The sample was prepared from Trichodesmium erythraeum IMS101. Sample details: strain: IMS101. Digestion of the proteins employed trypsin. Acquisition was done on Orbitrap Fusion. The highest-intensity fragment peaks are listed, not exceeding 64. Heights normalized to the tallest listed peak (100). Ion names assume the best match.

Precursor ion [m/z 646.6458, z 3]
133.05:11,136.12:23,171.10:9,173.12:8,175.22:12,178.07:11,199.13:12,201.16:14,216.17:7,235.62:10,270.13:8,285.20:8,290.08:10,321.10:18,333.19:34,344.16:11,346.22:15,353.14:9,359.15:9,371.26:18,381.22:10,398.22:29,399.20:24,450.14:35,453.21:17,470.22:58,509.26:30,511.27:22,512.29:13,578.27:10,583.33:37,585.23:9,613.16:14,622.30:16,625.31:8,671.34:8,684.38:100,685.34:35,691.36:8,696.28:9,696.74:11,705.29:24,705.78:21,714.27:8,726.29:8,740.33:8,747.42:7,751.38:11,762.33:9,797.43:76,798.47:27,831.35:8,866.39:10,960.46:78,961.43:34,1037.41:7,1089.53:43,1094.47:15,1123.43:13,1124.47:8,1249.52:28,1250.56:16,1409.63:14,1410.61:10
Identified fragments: y3 +GTR (333.19), y4^2+ +H (235.62), y5 +L (583.33), y6 +T (684.38), y9 +EYI (1089.53), y10^2+ +C(cam) (625.31), y11 +C(cam) (1409.63), y11^2+ (705.29), y4-NH3 (453.21), b4-NH3 (399.20), b5-NH3 (512.29), b6-H2O (671.34), b7-H2O (831.35), b9-H2O (1123.43), b9-NH3 (1124.47), y11 M+1 (1410.61)
Possible identities:
  QSSLIC(cam)C(cam)EYITLHGTR - strong
PTMs: carbamidomethylation on C6 and carbamidomethylation on C7
Chemical formula: C81H132N24O27S2
Precursor mass error: +1.1 ppm
Explained intensity: 30%
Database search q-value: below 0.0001
Precursor neutral mass: 1936.916 Da